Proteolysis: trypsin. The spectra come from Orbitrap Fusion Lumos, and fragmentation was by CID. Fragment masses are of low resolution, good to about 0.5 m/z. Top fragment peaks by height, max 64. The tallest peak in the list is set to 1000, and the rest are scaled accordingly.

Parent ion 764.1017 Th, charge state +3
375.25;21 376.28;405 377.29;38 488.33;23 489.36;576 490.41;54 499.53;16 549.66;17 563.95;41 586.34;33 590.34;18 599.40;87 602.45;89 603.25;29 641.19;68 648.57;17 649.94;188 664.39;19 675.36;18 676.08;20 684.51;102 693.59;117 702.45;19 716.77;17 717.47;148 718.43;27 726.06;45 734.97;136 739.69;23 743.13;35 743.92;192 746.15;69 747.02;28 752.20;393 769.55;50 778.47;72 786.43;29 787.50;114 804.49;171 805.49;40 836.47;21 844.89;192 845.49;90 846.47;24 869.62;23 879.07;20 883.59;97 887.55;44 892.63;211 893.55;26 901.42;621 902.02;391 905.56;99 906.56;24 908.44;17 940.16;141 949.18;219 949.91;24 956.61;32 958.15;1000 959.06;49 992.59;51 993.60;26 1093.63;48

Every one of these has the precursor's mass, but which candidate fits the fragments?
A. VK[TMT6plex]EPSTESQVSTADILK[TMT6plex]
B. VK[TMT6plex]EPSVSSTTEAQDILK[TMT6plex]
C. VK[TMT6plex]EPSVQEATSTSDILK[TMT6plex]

Final answer: C, VK[TMT6plex]EPSVQEATSTSDILK[TMT6plex]. Matched b and y ions stand at 12 for A, 13 for B and 20 for C.

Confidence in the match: 0.99
Labelled peaks:
376.28: y1
489.36: y2
602.45: y3
717.47: y4
804.49: y5
905.56: y6
992.59: y7
1093.63: y8
586.34: b3
869.62: b6
563.95: b8(2+)
599.40: b9(2+)
649.94: b10(2+)
693.59: b11(2+)
743.92: b12(2+)
844.89: b14(2+)
901.42: b15(2+)
958.15: b16(2+)
786.43: y5-H2O
887.55: y6-H2O
684.51: b11-H2O(2+)
734.97: b12-H2O(2+)
892.63: b15-H2O(2+)
949.18: b16-H2O(2+)
787.50: b13(2+) or y5-NH3
377.29: y1 iso1
490.41: y2 iso1
718.43: y4 iso1
805.49: y5 iso1
906.56: y6 iso1
993.60: y7 iso1